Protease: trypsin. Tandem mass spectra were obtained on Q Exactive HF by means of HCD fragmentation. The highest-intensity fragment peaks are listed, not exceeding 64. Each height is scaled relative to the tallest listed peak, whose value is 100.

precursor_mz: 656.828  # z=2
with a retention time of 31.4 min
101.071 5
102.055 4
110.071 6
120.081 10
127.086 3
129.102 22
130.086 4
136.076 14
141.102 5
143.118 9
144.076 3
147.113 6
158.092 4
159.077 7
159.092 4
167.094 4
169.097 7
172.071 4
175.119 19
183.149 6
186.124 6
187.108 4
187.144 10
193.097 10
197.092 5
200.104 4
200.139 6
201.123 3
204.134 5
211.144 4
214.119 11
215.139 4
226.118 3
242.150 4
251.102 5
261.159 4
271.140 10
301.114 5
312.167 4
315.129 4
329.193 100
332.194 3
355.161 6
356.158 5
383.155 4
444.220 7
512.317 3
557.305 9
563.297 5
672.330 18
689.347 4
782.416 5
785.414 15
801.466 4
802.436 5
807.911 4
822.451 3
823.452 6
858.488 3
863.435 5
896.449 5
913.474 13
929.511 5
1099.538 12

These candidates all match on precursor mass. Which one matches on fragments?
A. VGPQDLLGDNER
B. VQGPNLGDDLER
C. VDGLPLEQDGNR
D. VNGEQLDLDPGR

D = VNGEQLDLDPGR. Count of matched b and y ions: 1 for A, 1 for B, 1 for C and 10 for D.

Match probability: 0.99
Fragment matches: {"101.071": "immonium Q", "102.055": "immonium E", "144.076": "int(NG-28)", "158.092": "y1-17", "172.071": "int(NG)", "175.119": "y1", "186.124": "a2", "197.092": "b2-17", "214.119": "b2", "242.150": "int(QL)", "271.140": "b3", "301.114": "int(NGE)", "312.167": "y3-17", "315.129": "int(GEQ)", "329.193": "y3", "383.155": "b4-17", "444.220": "y4", "557.305": "y5", "672.330": "y6", "785.414": "y7", "896.449": "y8-17", "913.474": "y8", "1099.538": "y10"}